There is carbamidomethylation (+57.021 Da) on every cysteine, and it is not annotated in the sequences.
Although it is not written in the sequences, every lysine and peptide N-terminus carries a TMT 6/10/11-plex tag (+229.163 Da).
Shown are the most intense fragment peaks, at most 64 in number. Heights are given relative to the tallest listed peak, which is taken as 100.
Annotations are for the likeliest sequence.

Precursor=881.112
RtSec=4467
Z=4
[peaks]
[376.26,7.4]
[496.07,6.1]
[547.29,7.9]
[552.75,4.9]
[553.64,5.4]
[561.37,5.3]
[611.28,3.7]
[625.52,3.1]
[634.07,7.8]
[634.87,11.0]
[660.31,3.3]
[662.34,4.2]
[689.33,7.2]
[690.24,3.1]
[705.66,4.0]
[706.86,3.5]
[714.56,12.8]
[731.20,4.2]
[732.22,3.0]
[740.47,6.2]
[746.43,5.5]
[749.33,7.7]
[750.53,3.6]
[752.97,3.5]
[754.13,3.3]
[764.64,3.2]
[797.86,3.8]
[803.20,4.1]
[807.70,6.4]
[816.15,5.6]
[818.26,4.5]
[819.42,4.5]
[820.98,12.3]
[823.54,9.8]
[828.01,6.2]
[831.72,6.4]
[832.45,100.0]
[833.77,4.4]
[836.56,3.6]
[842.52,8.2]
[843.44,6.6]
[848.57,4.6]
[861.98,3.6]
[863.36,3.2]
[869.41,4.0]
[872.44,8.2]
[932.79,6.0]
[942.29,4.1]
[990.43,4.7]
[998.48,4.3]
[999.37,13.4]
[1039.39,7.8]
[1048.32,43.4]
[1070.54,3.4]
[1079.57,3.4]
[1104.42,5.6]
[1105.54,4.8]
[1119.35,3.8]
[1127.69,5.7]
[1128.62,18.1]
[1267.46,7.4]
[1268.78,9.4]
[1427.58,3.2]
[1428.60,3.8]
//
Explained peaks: 376.26 -> y1 +K | 547.29 -> y3 +GN | 662.34 -> y4 +D | 749.33 -> y5 +S | 820.98 -> y12++ | 999.37 -> y15++ +DLE | 1048.32 -> y16++ +P | 561.37 -> b3 +APY | 689.33 -> b4 +Q | 1104.42 -> b8 | 1267.46 -> b9 +Y | 1427.58 -> b10 +C | 714.56 -> b10++ | 690.24 -> b4 isotope | 1105.54 -> b8 isotope
Best hit: APYQENDGYCPDLELS[Phospho]DS[Phospho]EAESDGNK
Confidence: moderate
Other possibilities: APYQENDGYCPDLELS[Phospho]DSEAES[Phospho]DGNK, very weak; APYQENDGYCPDLELSDS[Phospho]EAES[Phospho]DGNK, very weak
Same sequence; the site is what is uncertain.
Protein: Protein Jade-3 (JADE3, Q92613)

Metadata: Sample source (organism): Homo sapiens. Recorded for this sample: strain: HEK293T; material: cells; extract: phosphopeptide enrichment (Fe-NTA); fraction: 3. The protease here was trypsin. Spectra from Orbitrap Fusion Lumos, fragmentation method CID. Fragment m/z values are accurate only to about 0.5.